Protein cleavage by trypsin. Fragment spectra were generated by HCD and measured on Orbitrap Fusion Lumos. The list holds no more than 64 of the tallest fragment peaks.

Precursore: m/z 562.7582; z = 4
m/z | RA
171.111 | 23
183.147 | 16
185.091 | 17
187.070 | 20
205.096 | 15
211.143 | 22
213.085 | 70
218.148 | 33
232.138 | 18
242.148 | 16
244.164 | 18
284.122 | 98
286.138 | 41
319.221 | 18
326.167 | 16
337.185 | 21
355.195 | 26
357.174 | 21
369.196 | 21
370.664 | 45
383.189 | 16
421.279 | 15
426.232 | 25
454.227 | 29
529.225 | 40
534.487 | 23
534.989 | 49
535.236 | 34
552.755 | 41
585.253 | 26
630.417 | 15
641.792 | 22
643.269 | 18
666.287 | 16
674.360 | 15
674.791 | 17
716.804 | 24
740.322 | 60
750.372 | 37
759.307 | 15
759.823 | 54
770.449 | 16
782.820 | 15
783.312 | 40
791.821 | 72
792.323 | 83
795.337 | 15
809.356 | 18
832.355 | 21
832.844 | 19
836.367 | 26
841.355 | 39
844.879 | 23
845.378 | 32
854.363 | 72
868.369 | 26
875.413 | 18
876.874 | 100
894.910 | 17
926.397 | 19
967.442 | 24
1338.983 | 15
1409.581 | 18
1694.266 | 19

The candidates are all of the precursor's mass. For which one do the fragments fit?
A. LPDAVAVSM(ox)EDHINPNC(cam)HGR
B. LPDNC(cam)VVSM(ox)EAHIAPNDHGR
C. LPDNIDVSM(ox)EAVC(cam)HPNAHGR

A fits best.

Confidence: 99%
Ion assignments: y15^2 = 876.874, int(PDA) = 284.122, y13^2 isotope = 792.323, y7 = 854.363, y13^2 = 791.821, int(PD) = 213.085, y6 = 740.322, y13-64^2 = 759.823, y6^2 = 370.664, int(DAV) = 286.138, y9^2 = 552.755, y4 = 529.225, y13-17^2 = 783.312, y14^2 = 841.355, y15-64^2 isotope = 845.378, int(PDAVA) = 454.227, y15-17^2 = 868.369, y8 = 967.442, y19^4 = 534.487, y15-64^2 = 844.879, int(AV) = 171.111, b2 = 211.143, int(DAVA) = 357.174, y3 = 369.196, y14-18^2 = 832.355, int(DA) = 187.070, y14-17^2 = 832.844, y16^2 = 926.397, y5 = 643.269, y14-64^2 = 809.356, y2 = 232.138, y11^2 = 674.791, int(PD-28) = 185.091, b3 = 326.167, a2 = 183.147, int(AVA) = 242.148, int(PDAV) = 383.189, y13-18^2 = 782.820